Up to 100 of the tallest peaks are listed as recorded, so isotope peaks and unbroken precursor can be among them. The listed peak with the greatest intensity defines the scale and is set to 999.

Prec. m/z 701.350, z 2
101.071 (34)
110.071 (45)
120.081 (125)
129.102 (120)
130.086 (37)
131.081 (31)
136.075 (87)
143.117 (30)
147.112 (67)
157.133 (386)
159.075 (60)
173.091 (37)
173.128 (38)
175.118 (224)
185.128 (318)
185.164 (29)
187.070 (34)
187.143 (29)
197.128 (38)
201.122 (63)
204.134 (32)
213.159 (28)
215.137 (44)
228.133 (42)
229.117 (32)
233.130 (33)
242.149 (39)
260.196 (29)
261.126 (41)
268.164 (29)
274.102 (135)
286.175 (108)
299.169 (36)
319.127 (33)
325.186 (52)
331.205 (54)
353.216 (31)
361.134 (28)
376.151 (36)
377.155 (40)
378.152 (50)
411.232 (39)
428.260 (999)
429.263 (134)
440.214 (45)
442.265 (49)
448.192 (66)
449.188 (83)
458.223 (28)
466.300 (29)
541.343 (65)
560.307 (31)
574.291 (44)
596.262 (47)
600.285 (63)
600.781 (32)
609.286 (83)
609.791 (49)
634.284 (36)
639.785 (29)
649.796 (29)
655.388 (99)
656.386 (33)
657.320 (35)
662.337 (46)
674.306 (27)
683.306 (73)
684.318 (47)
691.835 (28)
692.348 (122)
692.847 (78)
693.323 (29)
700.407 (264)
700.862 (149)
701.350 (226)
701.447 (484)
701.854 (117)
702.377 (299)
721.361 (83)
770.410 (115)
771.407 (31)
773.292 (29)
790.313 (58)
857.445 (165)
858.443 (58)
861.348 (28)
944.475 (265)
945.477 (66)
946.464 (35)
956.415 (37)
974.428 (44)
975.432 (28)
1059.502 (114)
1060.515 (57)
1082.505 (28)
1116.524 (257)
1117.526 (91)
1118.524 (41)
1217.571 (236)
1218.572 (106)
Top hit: ALTGDSSDNIPGVR
Certainty: 0.99
Backbone bonds with an ion: 11 of 13 | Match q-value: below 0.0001 | Order taken from the database: A1-L2, G12-V13
Marked peaks: y1 175.118; y3 331.205; y4 428.260; y5 541.343; y6 655.388; y7 770.410; y8 857.445; y9 944.475; y10 1059.502; y11 1116.524; y12 1217.571; y12(2+) 609.286; b2 185.128; b3 286.175; b5 458.223; b9 861.348; y4-17 411.232; y12-18(2+) 600.285; y13-17(2+) 657.320; b3-18 268.164; b4-18 325.186; b5-18 440.214; a2 157.133; p-18(2+) 692.348; p(2+) 701.350; internal-TG-28 131.081; internal-TG 159.075; internal-LT-28 187.143; internal-LT-18 197.128; internal-LT 215.137; internal-NI 228.133; internal-TGD 274.102; internal-TGDS 361.134; y4 isotope 429.263; y12-18(2+) isotope 600.781; y12(2+) isotope 609.791; y6 isotope 656.386; p-18(2+) isotope 692.847; p(2+) isotope 701.854; y7 isotope 771.407; y8 isotope 858.443; y9 isotope 945.477; y11 isotope 1117.526; y11 2nd isotope 1118.524; y12 isotope 1218.572

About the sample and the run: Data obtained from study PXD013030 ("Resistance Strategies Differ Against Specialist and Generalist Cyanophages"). Experimental condition: organism: Synechococcus; treatment: cyanophage infection. Proteins were digested with trypsin. Fragmentation by HCD; spectra measured on Q Exactive.